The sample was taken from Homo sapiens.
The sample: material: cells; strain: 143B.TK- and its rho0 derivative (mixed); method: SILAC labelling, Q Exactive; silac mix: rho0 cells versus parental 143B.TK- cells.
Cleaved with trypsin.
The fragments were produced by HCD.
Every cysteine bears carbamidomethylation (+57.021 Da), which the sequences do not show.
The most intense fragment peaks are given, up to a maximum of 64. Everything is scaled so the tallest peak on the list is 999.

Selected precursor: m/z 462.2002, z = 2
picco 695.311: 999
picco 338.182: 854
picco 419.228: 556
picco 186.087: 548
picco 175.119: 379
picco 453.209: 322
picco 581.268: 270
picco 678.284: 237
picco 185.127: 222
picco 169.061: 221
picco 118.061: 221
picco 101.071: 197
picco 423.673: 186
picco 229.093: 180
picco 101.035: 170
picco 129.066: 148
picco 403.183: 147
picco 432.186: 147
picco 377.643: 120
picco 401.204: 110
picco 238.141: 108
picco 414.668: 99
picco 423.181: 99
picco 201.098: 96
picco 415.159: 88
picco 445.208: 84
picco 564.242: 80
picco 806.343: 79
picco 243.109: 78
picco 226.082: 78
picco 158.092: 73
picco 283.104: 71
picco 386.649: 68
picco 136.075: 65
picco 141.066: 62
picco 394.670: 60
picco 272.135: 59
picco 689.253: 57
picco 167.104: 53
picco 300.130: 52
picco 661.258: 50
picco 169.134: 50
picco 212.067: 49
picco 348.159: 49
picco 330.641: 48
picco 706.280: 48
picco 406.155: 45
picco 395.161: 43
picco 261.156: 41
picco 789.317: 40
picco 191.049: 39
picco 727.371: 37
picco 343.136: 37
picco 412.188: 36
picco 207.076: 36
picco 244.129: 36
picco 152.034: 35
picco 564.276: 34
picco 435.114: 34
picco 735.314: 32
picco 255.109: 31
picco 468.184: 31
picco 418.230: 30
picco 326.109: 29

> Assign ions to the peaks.
y_1	175.12
y_2	338.18
y_3	453.21
y_4	581.27
y_5	695.31
y_5^2+	348.16
y_6^2+	412.19
b_1	101.04
b_2	229.09
b_3	343.14
y_1-17	158.09
y_4-17	564.24
y_5-17	678.28
y_6-17	806.34
y_6-18^2+	403.18
b_2-17	212.07
b_3-17	326.11
a_2	201.10
int. QN	243.11
imm(Q)	101.07
imm(Y)	136.08

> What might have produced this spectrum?
1. (carb)-GQNQDYR - very high